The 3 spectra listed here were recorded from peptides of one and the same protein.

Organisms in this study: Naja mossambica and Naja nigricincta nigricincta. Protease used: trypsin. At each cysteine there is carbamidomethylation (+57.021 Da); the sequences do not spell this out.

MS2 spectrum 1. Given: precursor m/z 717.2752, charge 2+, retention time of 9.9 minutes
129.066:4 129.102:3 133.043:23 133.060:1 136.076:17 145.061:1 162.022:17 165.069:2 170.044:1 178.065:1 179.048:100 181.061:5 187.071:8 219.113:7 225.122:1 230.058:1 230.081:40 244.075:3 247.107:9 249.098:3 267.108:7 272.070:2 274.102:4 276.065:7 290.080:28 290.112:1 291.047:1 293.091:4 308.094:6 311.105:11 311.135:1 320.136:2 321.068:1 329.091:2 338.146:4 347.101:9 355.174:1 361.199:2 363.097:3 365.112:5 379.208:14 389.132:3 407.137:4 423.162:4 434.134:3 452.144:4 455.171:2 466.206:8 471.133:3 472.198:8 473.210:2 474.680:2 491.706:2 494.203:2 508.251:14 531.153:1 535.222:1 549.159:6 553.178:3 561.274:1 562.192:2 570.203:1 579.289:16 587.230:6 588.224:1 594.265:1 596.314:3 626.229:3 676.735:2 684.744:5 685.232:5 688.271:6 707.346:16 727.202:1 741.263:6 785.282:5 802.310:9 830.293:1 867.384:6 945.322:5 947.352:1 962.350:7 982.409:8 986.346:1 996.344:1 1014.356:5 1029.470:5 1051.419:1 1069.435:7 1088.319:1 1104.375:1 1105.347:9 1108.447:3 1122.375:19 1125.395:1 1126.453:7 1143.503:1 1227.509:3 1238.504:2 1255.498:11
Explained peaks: 179.05 is y1+ +C; 308.09 is y2+ +E; 365.11 is y3+ +G; 452.14 is y4+ +S; 727.20 is y6+ +CD; 379.21 is b3+ +LQH; 508.25 is b4+ +E; 579.29 is b5+ +A; 707.35 is b6+ +Q; 867.38 is b7+ +C; 982.41 is b8+ +D; 491.71 is b8++; 1069.44 is b9+ +S; 535.22 is b9++; 1126.45 is b10+ +G; 1255.50 is b11+ +E; 290.08 is y2-H2O+; 347.10 is y3-H2O+; 434.13 is y4-H2O+; 549.16 is y5-H2O+; 225.12 is b2-NH3+; 361.20 is b3-H2O+; 561.27 is b5-H2O+; 1051.42 is b9-H2O+; 1108.45 is b10-H2O+; 1227.51 is a11+; 145.06 is internal-SG; 187.07 is internal-GE; 249.10 is internal-HE-H2O; 267.11 is internal-HE; 274.10 is internal-SGE; 276.07 is internal-CD; 320.14 is internal-HEA-H2O; 338.15 is internal-HEA; 363.10 is internal-CDS; 389.13 is internal-DSGE; 466.21 is internal-QHEA; 133.04 is imm C(cam)
Possible identities:
1. LQHEAQCDSGEC | 0.99

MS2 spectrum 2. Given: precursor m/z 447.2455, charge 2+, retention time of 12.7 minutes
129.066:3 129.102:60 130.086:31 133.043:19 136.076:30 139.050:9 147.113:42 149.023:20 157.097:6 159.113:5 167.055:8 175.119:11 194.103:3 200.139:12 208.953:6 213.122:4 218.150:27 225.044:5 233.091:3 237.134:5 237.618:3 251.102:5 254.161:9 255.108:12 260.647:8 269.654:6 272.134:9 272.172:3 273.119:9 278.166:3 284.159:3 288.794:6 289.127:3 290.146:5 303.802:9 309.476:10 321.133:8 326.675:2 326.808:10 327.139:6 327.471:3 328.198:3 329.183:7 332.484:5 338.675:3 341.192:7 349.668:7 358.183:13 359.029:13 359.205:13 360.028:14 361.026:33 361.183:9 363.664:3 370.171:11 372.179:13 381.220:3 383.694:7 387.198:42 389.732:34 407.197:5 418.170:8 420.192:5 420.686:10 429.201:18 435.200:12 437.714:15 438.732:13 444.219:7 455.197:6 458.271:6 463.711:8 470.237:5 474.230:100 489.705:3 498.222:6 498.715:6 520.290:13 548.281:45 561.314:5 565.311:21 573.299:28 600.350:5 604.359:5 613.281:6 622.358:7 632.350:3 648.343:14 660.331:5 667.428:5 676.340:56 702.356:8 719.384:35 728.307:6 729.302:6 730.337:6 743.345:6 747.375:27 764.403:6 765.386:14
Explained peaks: 147.11 is y1+ +K; 218.15 is y2+ +A; 622.36 is y5+ +YLQ; 389.73 is y6++ +R; 272.13 is b2+ +DR; 435.20 is b3+ +Y; 548.28 is b4+ +L; 676.34 is b5+ +Q; 338.68 is b5++; 747.38 is b6+ +A; 129.10 is y1-H2O+; 130.09 is y1-NH3+; 200.14 is y2-H2O+; 328.20 is y3-H2O+; 329.18 is y3-NH3+; 381.22 is y6-NH3++; 255.11 is b2-NH3+; 418.17 is b3-NH3+; 520.29 is a4+; 648.34 is a5+; 719.38 is a6+; 438.73 is prec-NH3++; 561.31 is internal-RYLQ; 136.08 is imm Y
Possible identities:
1. DRYLQAK | 0.99

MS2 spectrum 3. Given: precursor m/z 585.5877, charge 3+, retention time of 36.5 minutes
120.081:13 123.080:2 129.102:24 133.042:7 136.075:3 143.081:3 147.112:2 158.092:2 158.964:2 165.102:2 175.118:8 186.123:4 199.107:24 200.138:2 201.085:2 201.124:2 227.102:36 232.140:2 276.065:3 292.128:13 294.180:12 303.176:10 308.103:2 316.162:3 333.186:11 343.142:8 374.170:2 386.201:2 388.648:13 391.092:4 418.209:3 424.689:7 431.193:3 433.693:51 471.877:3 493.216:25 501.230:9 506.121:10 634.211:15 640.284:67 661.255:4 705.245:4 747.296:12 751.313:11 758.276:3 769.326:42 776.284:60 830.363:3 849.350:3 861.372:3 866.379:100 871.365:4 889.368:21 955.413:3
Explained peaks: 175.12 is y1+ +R; 232.14 is y2+ +G; 333.19 is y3+ +T; 493.22 is y4+ +C; 143.08 is b2+ +AA; 386.20 is b4+ +KN(+0.98); 501.23 is b5+ +D; 661.26 is b6+ +C; 776.28 is b7+ +D; 388.65 is b7++; 158.09 is y1-NH3+; 316.16 is y3-NH3+; 758.28 is b7-H2O+; 374.17 is internal-FPE; 391.09 is internal-N(+0.98)DC; 120.08 is imm F; 133.04 is imm C(cam)
Possible identities:
1. AAKN(+0.98)DCDFPELCTGR | 0.98

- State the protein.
  Snake venom metalloproteinase-disintegrin-like mocarhagin (Q10749, Naja mossambica).

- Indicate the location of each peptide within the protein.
  DRYLQAK (198-204), LQHEAQCDSGEC (442-453), AAKNDCDFPELCTGR (468-482).

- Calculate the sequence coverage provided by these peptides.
  Residue count: 34 covered of 609 total (6%).